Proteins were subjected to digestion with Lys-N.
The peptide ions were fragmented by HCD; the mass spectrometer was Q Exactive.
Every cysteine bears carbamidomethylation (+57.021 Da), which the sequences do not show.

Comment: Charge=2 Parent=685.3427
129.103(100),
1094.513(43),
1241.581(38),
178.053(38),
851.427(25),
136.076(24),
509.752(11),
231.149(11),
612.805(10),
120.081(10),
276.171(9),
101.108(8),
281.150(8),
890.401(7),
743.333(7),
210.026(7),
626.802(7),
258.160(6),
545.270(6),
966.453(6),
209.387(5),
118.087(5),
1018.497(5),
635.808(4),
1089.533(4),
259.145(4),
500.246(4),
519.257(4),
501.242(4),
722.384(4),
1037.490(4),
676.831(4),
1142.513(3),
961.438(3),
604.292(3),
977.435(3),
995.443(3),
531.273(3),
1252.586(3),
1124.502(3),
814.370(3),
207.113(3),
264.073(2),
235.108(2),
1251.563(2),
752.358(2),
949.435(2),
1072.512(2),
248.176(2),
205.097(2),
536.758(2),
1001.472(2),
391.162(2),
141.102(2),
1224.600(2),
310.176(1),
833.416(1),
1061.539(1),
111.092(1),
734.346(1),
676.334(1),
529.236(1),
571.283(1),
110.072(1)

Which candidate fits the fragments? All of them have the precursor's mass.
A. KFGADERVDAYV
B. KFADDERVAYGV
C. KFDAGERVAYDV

Option A.

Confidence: 99%
Assigned peaks:
- y(10), 1094.513
- y(11), 1241.581
- y(7), 851.427
- imm Y, 136.076
- b(9)^2, 509.752
- imm F, 120.081
- b(2), 276.171
- a(1), 101.108
- y(2), 281.150
- b(11)^2, 626.802
- b(2)-H2O, 258.160
- b(10)^2, 545.270
- y(8), 966.453
- y(1), 118.087
- b(9), 1018.497
- b(10), 1089.533
- b(2)-NH3, 259.145
- int. DERV, 500.246
- b(5), 519.257
- b(5)-H2O, 501.242
- y(6), 722.384
- y(9), 1037.490
- parent-NH3^2, 676.831
- b(11), 1252.586
- int. AY-CO, 207.113
- int. AY, 235.108
- y(8)-NH3, 949.435
- b(10)-NH3, 1072.512
- a(2), 248.176
- int. FG, 205.097
- b(10)-NH3^2, 536.758
- b(9)-NH3, 1001.472
- int. FGAD, 391.162
- a(11), 1224.600
- y(7)-H2O, 833.416
- a(10), 1061.539
- parent-H2O^2, 676.334